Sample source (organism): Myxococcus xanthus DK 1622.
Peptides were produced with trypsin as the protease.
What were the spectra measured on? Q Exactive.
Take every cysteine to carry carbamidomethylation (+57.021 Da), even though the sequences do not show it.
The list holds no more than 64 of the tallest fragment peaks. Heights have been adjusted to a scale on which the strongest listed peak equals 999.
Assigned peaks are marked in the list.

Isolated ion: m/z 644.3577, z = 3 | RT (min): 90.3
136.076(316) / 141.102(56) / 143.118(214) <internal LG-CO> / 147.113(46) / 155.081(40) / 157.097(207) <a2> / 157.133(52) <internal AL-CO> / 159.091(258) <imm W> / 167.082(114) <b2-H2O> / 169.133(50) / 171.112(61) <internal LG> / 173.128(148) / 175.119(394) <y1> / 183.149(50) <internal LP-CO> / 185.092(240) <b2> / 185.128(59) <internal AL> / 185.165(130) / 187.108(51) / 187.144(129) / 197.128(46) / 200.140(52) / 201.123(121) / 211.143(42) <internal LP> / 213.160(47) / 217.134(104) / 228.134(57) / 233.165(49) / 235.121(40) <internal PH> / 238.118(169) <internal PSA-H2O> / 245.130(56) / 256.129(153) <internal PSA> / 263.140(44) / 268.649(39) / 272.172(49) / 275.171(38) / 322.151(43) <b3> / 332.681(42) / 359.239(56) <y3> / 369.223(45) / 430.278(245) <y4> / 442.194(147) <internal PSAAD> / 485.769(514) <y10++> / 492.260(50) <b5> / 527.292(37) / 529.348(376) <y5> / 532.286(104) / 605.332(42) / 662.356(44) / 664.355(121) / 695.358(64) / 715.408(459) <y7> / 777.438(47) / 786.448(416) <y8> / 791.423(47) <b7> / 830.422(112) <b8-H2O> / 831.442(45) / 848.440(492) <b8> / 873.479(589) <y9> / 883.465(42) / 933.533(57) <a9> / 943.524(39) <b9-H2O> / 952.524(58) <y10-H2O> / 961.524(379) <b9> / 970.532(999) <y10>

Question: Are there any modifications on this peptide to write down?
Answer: No reportable modification.

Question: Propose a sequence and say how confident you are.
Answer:
1) SPHLGLWGLPSAADVALAR, confident, 99%

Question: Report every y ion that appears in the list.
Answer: y1, y3, y4, y5, y7, y8, y9 and y10.

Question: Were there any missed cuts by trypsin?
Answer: Count: 0.

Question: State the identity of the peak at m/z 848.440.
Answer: At m/z 848.440: b8, corresponding to the first 8 residues (SPHLGLWG), charge 1+.